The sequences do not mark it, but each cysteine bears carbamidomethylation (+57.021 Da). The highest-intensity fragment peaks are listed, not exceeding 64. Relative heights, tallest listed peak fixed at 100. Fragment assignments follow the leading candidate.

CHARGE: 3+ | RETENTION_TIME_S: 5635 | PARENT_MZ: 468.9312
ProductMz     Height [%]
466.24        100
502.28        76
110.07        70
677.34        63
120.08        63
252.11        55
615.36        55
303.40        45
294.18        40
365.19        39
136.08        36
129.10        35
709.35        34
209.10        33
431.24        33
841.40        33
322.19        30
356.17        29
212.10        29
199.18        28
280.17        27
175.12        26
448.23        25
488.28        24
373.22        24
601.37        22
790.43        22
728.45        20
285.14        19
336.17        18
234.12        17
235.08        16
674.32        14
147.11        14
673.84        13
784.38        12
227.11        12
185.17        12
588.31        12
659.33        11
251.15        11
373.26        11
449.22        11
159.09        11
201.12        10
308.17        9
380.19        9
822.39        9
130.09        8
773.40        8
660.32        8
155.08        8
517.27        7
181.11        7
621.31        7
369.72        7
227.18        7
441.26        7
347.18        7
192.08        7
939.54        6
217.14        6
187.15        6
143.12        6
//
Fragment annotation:
  147.11 y(1)
  294.18 y(2)
  431.24 y(3)
  502.28 y(4)
  615.36 y(5)
  728.45 y(6)
  939.54 y(8)
  252.11 b(2)
  365.19 b(3)
  466.24 b(4)
  677.34 b(6)
  790.43 b(7)
  129.10 y(1)-H2O
  130.09 y(1)-NH3
  235.08 b(2)-NH3
  347.18 b(3)-H2O
  448.23 b(4)-H2O
  449.22 b(4)-NH3
  659.33 b(6)-H2O
  660.32 b(6)-NH3
  773.40 b(7)-NH3
  181.11 internal-AH-CO
  199.18 internal-LL-CO
  209.10 internal-AH
  212.10 internal-PN
  227.18 internal-LL
  251.15 internal-HL
  285.14 internal-HF
  322.19 internal-LAH
  356.17 internal-AHF
  110.07 H immonium
  120.08 F immonium
Possible identities:
1. NHLTPNLLAHFK (0.99)
PTMs: none; Molecular formula: C65H101N19O16; Precursor error: +3.1 ppm; Cleavages seen: 9 of 11; Residues whose order the peaks leave open: N1-H2, P5-N6

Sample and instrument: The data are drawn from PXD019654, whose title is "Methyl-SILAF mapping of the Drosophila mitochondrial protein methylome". The biological material was derived from Drosophila melanogaster. Enzyme used for proteolysis: trypsin. The peptide ions were fragmented by HCD.